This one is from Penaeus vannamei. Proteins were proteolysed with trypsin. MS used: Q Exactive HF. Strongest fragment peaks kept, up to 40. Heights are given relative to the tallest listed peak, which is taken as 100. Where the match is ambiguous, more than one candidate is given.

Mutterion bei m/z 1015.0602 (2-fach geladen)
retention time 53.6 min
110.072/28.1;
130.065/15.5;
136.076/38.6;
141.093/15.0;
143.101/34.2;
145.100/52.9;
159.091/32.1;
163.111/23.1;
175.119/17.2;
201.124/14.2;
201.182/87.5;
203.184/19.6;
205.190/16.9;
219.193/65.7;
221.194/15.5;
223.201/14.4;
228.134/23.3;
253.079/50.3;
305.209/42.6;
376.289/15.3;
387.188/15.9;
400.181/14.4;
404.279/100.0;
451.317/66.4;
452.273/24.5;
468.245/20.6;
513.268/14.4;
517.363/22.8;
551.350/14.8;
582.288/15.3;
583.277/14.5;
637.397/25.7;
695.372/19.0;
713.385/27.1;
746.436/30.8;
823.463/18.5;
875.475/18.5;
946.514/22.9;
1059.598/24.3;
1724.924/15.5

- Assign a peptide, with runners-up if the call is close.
  (itraq8)-VLNDEALFGEWK(itraq8)
How sure: very strong

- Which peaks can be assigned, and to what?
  {"404.279": "b1", "451.317": "y1", "159.091": "imm. W", "746.436": "b4", "637.397": "y2", "1059.598": "b7", "946.514": "b6", "517.363": "b2", "823.463": "y4", "875.475": "b5", "376.289": "a1"}

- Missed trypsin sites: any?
  Count: 0.

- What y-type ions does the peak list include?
  y1, y2 and y4.

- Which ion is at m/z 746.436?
  You are looking at b4 at m/z 746.436, which corresponds to the first 4 residues (VLND), charge 1+.

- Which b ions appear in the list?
  b1, b2, b4, b5, b6 and b7.